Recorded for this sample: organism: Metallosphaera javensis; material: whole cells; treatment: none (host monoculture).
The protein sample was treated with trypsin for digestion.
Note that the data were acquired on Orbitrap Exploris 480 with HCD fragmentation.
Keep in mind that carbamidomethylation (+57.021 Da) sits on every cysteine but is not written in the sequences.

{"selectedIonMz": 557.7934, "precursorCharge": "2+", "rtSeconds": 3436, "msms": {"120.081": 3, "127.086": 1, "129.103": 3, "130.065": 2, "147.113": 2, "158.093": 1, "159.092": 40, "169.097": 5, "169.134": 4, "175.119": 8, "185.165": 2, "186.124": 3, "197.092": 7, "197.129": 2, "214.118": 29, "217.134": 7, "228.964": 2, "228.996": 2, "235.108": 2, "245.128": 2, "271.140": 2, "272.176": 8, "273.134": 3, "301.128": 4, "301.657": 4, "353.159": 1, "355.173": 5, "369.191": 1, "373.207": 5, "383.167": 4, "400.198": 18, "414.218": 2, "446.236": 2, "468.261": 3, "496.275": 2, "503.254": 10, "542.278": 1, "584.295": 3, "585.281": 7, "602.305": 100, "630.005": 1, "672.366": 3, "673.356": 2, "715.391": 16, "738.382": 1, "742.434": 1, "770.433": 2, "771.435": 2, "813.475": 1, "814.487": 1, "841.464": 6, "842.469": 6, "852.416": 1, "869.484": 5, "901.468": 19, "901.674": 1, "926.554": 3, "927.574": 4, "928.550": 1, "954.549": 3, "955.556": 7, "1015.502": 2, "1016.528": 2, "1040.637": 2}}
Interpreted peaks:
- 158.093: y_1-NH3
- 159.092: imm W
- 175.119: y_1
- 186.124: a_2
- 197.092: b_2-NH3
- 214.118: b_2
- 273.134: internal NW-CO
- 301.128: internal NW
- 301.657: y_5++
- 383.167: b_3-NH3
- 400.198: b_3
- 584.295: y_5-H2O
- 585.281: y_5-NH3
- 602.305: y_5
- 715.391: y_6
- 901.468: y_7
- 1015.502: y_8
Rank 1: VNWIPSWGR (secure, 99%)
Mods: none; Theoretical neutral mass: 1113.5720 Da; Intensity explained: 66%; Backbone bonds with an ion: 5 of 8; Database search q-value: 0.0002; Neutral mass: 1113.572 Da; Stretches of unproven order: P5-G8